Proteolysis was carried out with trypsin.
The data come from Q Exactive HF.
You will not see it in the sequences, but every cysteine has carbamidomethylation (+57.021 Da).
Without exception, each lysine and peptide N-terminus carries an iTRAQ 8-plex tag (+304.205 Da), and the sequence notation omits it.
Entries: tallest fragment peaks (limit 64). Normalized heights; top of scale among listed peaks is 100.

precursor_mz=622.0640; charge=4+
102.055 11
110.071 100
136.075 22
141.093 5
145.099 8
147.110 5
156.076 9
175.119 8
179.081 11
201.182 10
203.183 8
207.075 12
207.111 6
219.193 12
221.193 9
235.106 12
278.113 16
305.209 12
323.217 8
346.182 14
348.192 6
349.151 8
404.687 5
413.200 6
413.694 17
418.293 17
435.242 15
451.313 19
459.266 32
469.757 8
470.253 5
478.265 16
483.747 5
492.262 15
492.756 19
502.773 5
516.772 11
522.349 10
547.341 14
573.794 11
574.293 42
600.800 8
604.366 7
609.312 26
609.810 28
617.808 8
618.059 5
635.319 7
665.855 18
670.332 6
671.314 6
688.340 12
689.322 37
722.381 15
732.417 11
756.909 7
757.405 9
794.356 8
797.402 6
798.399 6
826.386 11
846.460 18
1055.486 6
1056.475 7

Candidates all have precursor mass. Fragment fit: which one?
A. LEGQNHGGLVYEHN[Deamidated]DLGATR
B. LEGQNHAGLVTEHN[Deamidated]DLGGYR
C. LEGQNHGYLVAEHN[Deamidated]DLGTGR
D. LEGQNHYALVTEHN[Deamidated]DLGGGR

LEGQNHYALVTEHN[Deamidated]DLGGGR (D). The b and y ion matches total 7 for A, 7 for B, 7 for C and 18 for D.

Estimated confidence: 98%
Labelled peaks: 102.055 -> immonium E, 110.071 -> immonium H, 136.075 -> immonium Y, 175.119 -> y1, 207.111 -> internal YA-CO, 235.106 -> internal YA, 346.182 -> y4, 348.192 -> internal YAL, 404.687 -> y8-H2O^2, 413.694 -> y8^2, 418.293 -> b1, 459.266 -> y5, 483.747 -> b6-NH3^2, 492.262 -> b6^2, 547.341 -> b2, 573.794 -> b7^2, 574.293 -> y6, 600.800 -> b8-NH3^2, 604.366 -> b3, 609.312 -> b8^2, 609.810 -> b8^2 iso1, 617.808 -> prec-NH3^4, 618.059 -> prec-NH3^4 iso1, 665.855 -> b9^2, 670.332 -> y13^2, 671.314 -> y7-H2O, 689.322 -> y7, 732.417 -> b4, 756.909 -> b11-H2O^2, 757.405 -> b11-NH3^2, 826.386 -> y8, 846.460 -> b5, 1056.475 -> y10